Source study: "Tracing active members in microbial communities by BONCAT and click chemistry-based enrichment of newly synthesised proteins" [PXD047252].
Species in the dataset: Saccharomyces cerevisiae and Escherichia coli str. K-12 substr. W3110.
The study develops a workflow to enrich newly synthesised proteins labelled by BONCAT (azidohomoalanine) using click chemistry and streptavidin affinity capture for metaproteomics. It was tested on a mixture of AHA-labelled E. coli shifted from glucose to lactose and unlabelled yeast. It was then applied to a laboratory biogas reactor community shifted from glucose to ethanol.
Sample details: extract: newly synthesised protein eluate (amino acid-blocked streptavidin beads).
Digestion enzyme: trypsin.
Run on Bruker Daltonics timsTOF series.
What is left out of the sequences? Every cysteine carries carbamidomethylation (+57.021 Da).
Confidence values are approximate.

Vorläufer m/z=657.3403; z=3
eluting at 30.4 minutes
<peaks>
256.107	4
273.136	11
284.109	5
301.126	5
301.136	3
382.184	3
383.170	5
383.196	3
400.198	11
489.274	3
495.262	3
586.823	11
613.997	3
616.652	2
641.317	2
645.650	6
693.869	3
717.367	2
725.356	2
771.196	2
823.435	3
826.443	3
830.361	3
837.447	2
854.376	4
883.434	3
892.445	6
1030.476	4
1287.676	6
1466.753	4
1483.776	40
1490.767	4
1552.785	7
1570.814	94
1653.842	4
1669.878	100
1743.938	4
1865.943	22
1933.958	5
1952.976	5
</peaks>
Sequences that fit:
  NWVSPVDAIVERDEKGR (90%)
Mods: none
Error: -1.4 ppm
Explained intensity: 74%
Species: Escherichia coli
Observed mass: 1968.999 Da
Annotation:
y15	1669.878
y14	1570.814
y13	1483.776
y10(2+)	586.823
a2	273.136
b3	400.198
y14-18	1552.785
y11	1287.676
b3-17	383.170
b2	301.126
y13-17	1466.753
y4	489.274
y15-18(2+)	826.443
y12(2+)	693.869
b3-18	382.184